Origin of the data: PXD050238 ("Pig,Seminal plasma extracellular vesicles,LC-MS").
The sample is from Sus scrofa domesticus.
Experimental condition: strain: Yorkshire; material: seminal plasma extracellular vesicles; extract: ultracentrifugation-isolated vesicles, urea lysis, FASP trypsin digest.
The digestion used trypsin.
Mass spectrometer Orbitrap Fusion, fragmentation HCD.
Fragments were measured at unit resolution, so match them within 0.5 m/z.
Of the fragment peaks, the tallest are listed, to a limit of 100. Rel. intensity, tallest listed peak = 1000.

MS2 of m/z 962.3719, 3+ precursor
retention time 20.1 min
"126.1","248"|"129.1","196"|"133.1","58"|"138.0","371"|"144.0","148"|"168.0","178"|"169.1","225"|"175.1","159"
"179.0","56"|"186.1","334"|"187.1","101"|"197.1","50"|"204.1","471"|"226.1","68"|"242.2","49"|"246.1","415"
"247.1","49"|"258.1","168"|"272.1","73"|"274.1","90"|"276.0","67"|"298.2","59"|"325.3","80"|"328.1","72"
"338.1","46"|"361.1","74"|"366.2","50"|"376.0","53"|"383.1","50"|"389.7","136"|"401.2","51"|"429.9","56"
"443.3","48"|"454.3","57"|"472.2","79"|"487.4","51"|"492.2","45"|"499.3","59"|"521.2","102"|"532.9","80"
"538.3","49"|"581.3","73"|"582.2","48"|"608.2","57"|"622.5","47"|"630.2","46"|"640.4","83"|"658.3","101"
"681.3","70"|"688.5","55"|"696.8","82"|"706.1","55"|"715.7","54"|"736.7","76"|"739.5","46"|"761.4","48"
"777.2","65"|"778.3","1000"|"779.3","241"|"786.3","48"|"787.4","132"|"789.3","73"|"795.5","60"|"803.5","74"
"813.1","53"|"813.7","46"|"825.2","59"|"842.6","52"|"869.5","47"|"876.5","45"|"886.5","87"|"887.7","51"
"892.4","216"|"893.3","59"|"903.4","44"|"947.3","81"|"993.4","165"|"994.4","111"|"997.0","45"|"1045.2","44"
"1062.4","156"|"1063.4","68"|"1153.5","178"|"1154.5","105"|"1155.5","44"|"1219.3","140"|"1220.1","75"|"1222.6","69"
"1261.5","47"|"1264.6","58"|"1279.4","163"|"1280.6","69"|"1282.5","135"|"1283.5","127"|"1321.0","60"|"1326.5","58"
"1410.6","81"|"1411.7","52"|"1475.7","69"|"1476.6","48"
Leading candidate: KLDDGEEC(+57.02)DC(+57.02)GPVQEC(+57.02)TNPC(+57.02)C(+57.02)DAR
Confidence: very high, 99%
Mods: carbamidomethylation on C8, carbamidomethylation on C10, carbamidomethylation on C16, carbamidomethylation on C20 and carbamidomethylation on C21; Molecular formula: C109H173N35O47S5; Error: +3.9 ppm; Matched intensity: 44%; Bond coverage: 18 of 23; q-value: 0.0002
Ions assigned: 175.1 = y1; 242.2 = b2; 246.1 = y2; 361.1 = y3; 389.7 = y6^2; 454.3 = b4-18; 472.2 = b4; 521.2 = y4; 640.4 = b11^2 or b6-18; 658.3 = b6; 681.3 = y5; 778.3 = y6; 779.3 = y6 M+1; 787.4 = b7; 892.4 = y7; 893.3 = y7 M+1; 947.3 = b8 or b16^2; 993.4 = y8; 994.4 = y8 M+1; 1062.4 = b9; 1063.4 = b9 M+1; 1153.5 = y9; 1154.5 = y9 M+1; 1222.6 = b10; 1261.5 = b11-18; 1279.4 = b11; 1280.6 = b11 M+1; 1282.5 = y10; 1283.5 = y10 M+1; 1410.6 = y11; 1411.7 = y11 M+1